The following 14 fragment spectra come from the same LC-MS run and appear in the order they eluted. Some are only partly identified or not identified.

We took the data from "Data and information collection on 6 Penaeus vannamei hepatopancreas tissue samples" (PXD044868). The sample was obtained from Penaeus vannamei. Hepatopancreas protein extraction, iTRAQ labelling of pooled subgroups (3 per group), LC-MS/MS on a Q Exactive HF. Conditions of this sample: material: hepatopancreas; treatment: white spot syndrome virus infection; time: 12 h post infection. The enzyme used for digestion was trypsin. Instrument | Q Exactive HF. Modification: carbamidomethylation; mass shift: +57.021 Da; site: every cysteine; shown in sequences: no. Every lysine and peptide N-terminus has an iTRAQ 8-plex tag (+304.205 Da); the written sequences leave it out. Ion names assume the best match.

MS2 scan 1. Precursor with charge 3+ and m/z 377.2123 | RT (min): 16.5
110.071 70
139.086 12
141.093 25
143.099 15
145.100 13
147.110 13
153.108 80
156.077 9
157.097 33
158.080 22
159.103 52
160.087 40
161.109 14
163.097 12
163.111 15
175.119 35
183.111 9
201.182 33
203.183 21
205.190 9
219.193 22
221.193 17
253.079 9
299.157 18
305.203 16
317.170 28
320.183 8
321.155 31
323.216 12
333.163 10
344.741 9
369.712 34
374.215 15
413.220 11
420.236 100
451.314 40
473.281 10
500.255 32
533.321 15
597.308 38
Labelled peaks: 175.119: y1, 413.220: y3, 500.255: y4, 597.308: y5, 299.157: y5 2+, 420.236: b1, 533.321: b2, 110.071: immonium H
Proposed sequence: DLPSHTR, 0.80

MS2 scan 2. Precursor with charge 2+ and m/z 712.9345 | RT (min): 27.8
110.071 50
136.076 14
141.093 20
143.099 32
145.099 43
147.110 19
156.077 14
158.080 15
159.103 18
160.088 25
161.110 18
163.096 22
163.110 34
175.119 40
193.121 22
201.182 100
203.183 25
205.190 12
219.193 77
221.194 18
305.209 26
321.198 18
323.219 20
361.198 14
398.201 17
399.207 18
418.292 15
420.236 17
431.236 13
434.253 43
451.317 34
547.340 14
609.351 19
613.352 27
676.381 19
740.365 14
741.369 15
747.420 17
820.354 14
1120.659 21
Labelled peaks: 175.119: y1, 418.292: b1, 547.340: b2, 676.381: b3, 747.420: b4
Proposed sequence: LEEAAKR, 0.65 / EIEAVQK, 0.10
Another sequence also explains some of the peaks.

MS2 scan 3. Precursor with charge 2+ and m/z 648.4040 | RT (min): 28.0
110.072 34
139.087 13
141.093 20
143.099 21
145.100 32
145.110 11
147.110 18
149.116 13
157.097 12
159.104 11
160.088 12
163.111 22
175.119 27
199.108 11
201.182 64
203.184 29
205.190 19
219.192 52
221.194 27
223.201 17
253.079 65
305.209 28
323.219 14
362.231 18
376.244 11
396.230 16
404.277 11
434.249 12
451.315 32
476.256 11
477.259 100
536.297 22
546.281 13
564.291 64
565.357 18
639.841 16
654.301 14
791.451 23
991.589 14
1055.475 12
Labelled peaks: nothing assigned
Proposed sequence: no reliable match

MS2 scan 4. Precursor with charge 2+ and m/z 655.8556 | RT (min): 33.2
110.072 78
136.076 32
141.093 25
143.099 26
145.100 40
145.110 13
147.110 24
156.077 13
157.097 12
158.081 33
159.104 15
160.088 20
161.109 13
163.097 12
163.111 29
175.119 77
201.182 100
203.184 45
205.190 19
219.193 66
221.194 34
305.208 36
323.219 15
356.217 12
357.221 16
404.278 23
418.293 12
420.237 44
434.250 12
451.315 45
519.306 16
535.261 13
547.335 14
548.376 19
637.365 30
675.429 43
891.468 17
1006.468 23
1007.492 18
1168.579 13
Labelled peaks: nothing assigned
Proposed sequence: no peptide assigned

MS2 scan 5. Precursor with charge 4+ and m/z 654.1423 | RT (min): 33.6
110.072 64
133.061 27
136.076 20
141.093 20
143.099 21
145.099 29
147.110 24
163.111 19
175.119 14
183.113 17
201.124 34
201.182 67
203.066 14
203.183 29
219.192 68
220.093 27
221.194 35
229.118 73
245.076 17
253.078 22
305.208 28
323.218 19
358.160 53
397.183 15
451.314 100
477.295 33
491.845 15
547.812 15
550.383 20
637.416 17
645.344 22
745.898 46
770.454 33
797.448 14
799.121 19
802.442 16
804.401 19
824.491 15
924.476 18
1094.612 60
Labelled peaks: 451.314: y1, 550.383: y2, 491.845: y3 2+, 477.295: b3 2+
Proposed sequence: TKDVTSFEDKVK, 0.65

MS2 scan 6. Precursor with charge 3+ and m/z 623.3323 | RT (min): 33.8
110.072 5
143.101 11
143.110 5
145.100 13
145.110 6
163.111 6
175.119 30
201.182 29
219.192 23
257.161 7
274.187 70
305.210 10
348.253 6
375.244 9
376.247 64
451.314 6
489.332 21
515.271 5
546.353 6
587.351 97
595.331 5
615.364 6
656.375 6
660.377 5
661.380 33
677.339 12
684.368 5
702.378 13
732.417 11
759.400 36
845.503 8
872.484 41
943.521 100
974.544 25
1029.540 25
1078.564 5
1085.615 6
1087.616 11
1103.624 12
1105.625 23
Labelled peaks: 175.119: y1, 595.331: y5, 1078.564: y10, 677.339: b4, 110.072: immonium H, 305.210: tag ion
Proposed sequence: GEGEIPGLTDHSVPR, 0.60

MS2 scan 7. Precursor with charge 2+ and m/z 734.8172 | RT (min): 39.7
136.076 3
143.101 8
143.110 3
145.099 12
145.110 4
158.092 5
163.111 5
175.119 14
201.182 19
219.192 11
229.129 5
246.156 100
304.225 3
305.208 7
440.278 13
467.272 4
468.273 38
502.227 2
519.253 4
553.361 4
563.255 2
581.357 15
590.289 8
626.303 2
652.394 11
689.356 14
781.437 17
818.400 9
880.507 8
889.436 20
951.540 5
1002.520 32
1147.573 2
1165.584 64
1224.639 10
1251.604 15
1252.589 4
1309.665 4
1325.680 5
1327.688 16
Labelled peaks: nothing assigned
Proposed sequence: no confident match
A peptide near this m/z would explain some peaks: YLAEVATGDAR/2 at m/z 735.40, with 175.119: y1, 246.156: y2, 519.253: y5, 581.357: b2, 590.289: y6, 652.394: b3, 689.356: y7, 781.437: b4, 818.400: y8, 880.507: b5, 889.436: y9, 951.540: b6, 1002.520: y10, 1224.639: b9

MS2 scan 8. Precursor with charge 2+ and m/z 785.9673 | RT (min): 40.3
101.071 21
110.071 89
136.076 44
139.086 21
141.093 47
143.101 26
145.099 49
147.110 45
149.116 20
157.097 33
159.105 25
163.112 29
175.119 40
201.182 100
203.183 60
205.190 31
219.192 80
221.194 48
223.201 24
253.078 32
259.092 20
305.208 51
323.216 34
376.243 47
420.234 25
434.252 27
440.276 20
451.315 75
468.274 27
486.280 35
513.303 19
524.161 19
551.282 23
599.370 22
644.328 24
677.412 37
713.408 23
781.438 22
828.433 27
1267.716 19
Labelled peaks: 451.315: y1, 677.412: y3, 468.274: b1, 781.438: b4, 440.276: a1, 136.076: immonium Y
Proposed sequence: YLEAIPEK, 0.50

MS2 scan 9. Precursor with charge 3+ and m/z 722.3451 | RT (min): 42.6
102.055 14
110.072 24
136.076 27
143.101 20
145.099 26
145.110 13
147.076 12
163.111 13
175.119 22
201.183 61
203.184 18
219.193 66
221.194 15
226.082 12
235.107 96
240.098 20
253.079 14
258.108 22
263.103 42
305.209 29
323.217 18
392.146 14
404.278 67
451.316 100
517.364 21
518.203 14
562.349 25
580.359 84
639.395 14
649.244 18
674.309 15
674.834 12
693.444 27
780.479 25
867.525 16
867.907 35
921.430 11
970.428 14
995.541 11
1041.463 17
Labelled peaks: nothing assigned
Proposed sequence: unassigned

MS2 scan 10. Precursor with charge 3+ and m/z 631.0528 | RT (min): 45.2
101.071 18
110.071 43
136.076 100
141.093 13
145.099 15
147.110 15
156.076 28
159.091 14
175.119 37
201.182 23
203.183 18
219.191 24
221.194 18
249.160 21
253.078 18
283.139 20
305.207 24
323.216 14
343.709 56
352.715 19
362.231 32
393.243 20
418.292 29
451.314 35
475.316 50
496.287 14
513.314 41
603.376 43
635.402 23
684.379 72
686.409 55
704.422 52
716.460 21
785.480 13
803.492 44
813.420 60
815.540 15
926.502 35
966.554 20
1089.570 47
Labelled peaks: 451.314: y1, 635.402: y3, 418.292: b1, 475.316: b2, 716.460: b4, 815.540: b5, 101.071: immonium Q
Proposed sequence: LGIQVLVNDPSK, 0.65
Likely interfering peptide: GLQTVYLEGNPLQR/3 at m/z 631.36, with 175.119: y1, 513.314: y4, 603.376: b3, 684.379: y6, 704.422: b4, 803.492: b5, 813.420: y7, 926.502: y8, 966.554: b6, 1089.570: y9

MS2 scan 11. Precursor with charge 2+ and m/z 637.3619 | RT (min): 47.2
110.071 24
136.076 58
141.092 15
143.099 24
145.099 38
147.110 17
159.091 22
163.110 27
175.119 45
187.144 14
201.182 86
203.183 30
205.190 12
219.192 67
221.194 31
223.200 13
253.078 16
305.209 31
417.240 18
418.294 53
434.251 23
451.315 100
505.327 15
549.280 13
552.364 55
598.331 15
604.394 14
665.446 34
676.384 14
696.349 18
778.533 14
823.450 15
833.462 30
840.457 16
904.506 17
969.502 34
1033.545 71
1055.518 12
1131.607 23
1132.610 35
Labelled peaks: 175.119: y1, 598.331: y4, 840.457: y6, 434.251: b1, 676.384: b3, 823.450: b4, 136.076: immonium Y
Proposed sequence: ELEFYLR, 0.55
Likely interfering peptide: ISVNDAEVILTK/3 at m/z 637.38, with 451.315: y1, 505.327: b2, 552.364: y2, 604.394: b3, 665.446: y3, 778.533: y4, 833.462: b5, 904.506: b6, 1033.545: b7, 1132.610: b8

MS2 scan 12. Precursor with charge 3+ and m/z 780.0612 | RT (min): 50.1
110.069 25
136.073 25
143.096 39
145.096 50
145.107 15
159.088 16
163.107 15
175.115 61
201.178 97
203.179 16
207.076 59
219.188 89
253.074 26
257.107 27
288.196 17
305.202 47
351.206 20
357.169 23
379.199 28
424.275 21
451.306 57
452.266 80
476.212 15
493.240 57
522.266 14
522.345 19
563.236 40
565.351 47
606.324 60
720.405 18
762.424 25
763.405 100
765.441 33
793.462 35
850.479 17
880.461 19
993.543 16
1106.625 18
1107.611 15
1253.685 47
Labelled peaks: nothing assigned
Proposed sequence: unassigned

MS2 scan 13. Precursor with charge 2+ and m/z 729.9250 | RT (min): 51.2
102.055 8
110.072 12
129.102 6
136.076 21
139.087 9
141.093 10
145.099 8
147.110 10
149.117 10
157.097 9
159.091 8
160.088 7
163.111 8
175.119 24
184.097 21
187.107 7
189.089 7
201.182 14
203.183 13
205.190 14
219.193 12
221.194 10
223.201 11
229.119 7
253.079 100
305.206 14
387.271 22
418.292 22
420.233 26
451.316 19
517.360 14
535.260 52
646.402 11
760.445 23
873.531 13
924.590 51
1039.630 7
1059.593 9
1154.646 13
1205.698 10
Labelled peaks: 175.119: y1, 387.271: y3, 418.292: b1
Proposed sequence: LDPDLVDLVR, 0.25

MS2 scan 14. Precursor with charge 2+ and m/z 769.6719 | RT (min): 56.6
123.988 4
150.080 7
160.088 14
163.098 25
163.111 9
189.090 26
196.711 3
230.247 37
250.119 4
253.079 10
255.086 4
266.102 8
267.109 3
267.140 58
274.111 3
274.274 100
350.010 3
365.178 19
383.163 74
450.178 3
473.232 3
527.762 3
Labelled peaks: nothing assigned
Proposed sequence: not identified